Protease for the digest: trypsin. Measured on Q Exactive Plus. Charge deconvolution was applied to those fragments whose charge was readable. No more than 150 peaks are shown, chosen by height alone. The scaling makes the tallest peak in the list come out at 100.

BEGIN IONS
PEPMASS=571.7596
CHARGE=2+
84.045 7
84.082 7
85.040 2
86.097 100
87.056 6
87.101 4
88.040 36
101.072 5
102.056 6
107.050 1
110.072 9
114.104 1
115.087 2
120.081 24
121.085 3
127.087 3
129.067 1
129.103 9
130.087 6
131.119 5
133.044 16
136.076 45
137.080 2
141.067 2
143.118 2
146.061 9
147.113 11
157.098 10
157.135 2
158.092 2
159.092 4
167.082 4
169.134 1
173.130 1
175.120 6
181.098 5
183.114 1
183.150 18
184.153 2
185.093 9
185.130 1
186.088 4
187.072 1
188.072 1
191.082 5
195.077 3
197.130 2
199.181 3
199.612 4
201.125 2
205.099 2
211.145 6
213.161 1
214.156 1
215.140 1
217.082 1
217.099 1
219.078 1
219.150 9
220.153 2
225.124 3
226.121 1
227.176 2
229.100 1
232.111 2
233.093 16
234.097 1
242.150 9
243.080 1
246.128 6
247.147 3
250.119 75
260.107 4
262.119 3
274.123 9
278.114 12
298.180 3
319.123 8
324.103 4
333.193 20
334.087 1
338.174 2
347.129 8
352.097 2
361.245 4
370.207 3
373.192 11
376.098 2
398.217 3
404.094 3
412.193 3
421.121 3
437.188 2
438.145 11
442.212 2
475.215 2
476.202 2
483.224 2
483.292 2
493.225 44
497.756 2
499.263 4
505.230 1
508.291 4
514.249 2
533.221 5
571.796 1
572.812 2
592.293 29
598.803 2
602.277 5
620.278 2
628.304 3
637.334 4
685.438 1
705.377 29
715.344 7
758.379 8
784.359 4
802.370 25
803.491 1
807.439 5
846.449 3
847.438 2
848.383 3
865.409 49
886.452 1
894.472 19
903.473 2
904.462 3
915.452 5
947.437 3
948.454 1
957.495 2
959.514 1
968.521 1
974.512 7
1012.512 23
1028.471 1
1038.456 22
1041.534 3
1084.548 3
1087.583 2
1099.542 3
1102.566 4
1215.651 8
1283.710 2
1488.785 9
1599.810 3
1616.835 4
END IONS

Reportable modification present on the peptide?
Yes; carbamidomethylation on C3 and carbamidomethylation on C6.

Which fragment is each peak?
147.113	y1
333.193	y2
493.225	y3
592.293	y4
705.377	y5
865.409	y6
1028.471	y7
278.114	b2
438.145	b3
129.103	y1-18
130.087	y1-17
475.215	y3-18
476.202	y3-17
848.383	y6-17
260.107	b2-18
421.121	b3-17
533.221	b4-18
87.056	a1
250.119	a2
213.161	LV internal
246.128	C(+57.02)L-28 internal
274.123	C(+57.02)L internal
324.103	YC(+57.02) internal
373.192	C(+57.02)LV internal
437.188	YC(+57.02)L internal
84.082	Imm-K-17
86.097	Imm-L/I
133.044	Imm-C(cam)
136.076	Imm-Y
159.092	Imm-W
87.101	Imm-L/I 13C
137.080	Imm-Y 13C

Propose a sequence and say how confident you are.
NYC(+57.02)LVC(+57.02)WK
How sure: near certain, 99%

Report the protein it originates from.
Tyrosine--tRNA ligase (tyrS, A0AB37VG51), residues 417 to 424.

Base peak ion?
m/z 86.097: Imm-L/I, the immonium ion of leucine or isoleucine.

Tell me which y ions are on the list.
y1, y2, y3, y4, y5, y6 and y7.

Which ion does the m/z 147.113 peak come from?
Ion: y1. m/z: 147.113. Corresponds to the last residue (K), charge 1+.